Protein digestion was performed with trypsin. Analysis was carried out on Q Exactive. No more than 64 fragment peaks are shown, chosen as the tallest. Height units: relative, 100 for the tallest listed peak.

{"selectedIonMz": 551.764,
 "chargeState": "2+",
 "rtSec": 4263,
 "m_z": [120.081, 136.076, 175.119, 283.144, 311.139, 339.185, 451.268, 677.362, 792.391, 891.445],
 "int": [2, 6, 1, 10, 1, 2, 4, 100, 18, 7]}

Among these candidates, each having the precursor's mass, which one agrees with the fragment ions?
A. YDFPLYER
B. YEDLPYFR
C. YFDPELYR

Result: C, YFDPELYR. Compare the matched b and y ions: 3 for A, 1 for B and 6 for C.

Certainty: 0.99
Fragment assignments: 120.081 immonium F | 136.076 immonium Y | 175.119 y1 | 283.144 a2 | 311.139 b2 | 339.185 y5++ | 451.268 y3 | 677.362 y5 | 792.391 y6